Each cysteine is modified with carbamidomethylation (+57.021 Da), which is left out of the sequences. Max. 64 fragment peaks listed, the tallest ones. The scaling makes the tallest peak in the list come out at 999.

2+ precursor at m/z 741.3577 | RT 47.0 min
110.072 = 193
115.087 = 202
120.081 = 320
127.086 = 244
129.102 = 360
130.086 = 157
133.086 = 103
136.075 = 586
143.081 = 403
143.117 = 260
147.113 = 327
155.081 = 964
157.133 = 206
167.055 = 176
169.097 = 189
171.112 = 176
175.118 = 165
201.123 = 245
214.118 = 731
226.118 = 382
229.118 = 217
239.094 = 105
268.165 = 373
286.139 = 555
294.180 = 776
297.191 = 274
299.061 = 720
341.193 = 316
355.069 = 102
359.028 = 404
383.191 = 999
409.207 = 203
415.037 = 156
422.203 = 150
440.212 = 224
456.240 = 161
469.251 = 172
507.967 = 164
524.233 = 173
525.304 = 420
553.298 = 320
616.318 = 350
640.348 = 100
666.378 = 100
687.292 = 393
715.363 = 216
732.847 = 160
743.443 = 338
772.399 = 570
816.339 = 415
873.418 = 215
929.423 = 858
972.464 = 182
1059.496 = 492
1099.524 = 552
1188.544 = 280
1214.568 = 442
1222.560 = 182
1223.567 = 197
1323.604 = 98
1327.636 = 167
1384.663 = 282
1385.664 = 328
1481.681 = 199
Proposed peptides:
#1 PGLDGIIEYDDFK [0.99]
Modifications: none
Protein: Nuclear factor NF-kappa-B p100 subunit (NFKB2, Q00653)
Taxon: Homo sapiens
Measured neutral mass: 1480.701 Da
Residues the ladder does not order: none
Annotation:
383.191	b4
155.081	b2
929.423	y7
294.180	y2
136.075	Y immonium
286.139	int GLD
1099.524	y9
525.304	a6
816.339	y6
687.292	y5
268.165	b3
129.102	y1-H2O
1385.664	y12 M+1
147.113	y1
553.298	b6
120.081	F immonium
1384.663	y12
1188.544	b11
143.117	int GL-CO
201.123	int LD-CO
127.086	a2
440.212	b5
229.118	int LD
409.207	y3
171.112	int GL
524.233	y4
1327.636	y11
732.847	parent-NH3 2+
130.086	y1-NH3
422.203	b5-H2O
666.378	b7

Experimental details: The material is from Homo sapiens. Tandem mass spectra were obtained by HCD.